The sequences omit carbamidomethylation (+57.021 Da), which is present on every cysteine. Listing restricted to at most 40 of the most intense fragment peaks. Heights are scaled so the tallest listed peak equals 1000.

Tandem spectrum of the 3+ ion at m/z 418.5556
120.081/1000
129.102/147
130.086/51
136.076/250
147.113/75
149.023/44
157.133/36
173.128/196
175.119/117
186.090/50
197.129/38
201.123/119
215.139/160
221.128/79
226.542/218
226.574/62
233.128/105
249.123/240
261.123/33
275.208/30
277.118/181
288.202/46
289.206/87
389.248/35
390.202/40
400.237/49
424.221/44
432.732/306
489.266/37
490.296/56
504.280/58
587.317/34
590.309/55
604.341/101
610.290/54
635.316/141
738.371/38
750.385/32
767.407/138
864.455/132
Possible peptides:
1) FELPYNTNKK - near certain
Elemental formula: C58H88N14O17
Error: -0.2 ppm
Backbone bonds with an ion: 8 of 9
From protein: Peptidase S8 (CBS1_04240, A0ABX5QRB4)
Residues: 600-609
Organism: Fervidobacterium changbaicum
Stretches of unproven order: F1-E2
Ion assignments: 120.081 is imm(F), 129.102 is y(1)-H2O, 130.086 is y(1)-NH3, 136.076 is imm(Y), 147.113 is y(1), 233.128 is internal-PY-CO, 249.123 is a(2), 261.123 is internal-PY, 275.208 is y(2), 277.118 is b(2), 389.248 is y(3), 390.202 is b(3), 424.221 is y(7)-NH3²⁺, 432.732 is y(7)²⁺, 490.296 is y(4), 587.317 is y(5)-NH3, 604.341 is y(5), 750.385 is y(6)-NH3, 767.407 is y(6), 864.455 is y(7)

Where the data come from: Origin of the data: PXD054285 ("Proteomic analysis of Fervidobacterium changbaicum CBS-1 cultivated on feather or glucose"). The sample was prepared from Fervidobacterium changbaicum. Recorded for this sample: strain: CBS-1; genome: CP026721. Peptides were generated by digestion with trypsin. These spectra were measured on Orbitrap Exploris 480.